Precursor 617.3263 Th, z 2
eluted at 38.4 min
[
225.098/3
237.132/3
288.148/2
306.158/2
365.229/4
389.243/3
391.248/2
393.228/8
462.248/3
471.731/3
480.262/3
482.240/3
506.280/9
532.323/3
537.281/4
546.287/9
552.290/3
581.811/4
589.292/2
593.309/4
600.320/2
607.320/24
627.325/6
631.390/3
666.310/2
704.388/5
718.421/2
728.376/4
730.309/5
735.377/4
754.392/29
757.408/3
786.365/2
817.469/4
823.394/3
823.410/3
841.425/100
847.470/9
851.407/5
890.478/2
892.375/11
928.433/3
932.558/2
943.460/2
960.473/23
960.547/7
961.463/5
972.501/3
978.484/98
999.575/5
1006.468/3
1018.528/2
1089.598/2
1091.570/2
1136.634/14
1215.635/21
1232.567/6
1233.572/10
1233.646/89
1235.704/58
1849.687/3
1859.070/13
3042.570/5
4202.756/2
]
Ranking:
1. AALHSFTMSLR, 35%
2. AAIHSFTMSIR, 30%
3. AAIHSFTMSLR, 30%
Assigned peaks under the best match:
- 225.098: int. HS
- 365.229: a4
- 393.228: b4
- 462.248: b5-H2O
- 480.262: b5
- 506.280: y4
- 537.281: y9-H2O^2
- 546.287: y9^2
- 581.811: y10^2
- 607.320: y5
- 627.325: b6
- 728.376: b7
- 754.392: y6
- 823.410: y7-H2O
- 841.425: y7
- 928.433: b9-H2O
- 960.473: y8-H2O
- 961.463: y8-NH3
- 978.484: y8
- 1091.570: y9
- 1233.646: precursor

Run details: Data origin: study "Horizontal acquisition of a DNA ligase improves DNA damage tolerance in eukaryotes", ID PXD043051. The specimen is from Adineta vaga. Sample conditions: material: whole animal soluble protein extract. Cleavage enzyme: trypsin. Analysis was carried out on timsTOF Pro.